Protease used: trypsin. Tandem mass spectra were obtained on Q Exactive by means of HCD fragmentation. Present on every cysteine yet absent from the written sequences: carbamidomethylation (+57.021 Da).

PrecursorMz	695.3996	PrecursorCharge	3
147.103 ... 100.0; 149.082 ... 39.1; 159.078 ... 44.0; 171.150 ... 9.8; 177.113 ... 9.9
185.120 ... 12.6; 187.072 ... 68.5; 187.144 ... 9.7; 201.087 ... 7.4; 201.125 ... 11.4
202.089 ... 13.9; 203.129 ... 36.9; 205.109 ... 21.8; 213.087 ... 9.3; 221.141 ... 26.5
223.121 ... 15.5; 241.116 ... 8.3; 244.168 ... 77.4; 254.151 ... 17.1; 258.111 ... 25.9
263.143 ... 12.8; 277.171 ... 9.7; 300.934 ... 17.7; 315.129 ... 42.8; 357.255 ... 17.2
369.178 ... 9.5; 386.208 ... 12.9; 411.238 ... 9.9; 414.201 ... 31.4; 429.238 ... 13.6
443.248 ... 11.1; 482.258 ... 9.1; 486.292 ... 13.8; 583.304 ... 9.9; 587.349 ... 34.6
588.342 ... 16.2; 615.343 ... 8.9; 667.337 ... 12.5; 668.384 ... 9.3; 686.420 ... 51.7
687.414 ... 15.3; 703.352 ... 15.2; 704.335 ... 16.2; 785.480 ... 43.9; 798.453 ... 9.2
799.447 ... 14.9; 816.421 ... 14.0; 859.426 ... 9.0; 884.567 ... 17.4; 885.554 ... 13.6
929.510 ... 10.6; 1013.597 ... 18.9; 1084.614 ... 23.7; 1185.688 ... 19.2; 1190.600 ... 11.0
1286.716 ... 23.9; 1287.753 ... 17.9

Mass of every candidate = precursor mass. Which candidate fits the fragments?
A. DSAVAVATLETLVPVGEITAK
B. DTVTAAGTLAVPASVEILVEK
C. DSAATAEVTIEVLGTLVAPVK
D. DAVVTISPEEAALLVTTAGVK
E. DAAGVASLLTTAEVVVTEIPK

The answer is E. b and y ions matched in the spectrum: 0 for A, 1 for B, 0 for C, 1 for D and 14 for E.

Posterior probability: 0.99
Marked peaks: y2 at 244.168, y3 at 357.255, y4 at 486.292, y5 at 587.349, y6 at 686.420, y7 at 785.480, y8 at 884.567, y9 at 1013.597, y10 at 1084.614, y11 at 1185.688, y12 at 1286.716, b2 at 187.072, b3 at 258.111, b4 at 315.129, b5 at 414.201, b9 at 798.453, b8-H2O at 667.337, a2 at 159.078, a5 at 386.208, AE internal at 201.087, SL internal at 201.125, VVTE internal at 429.238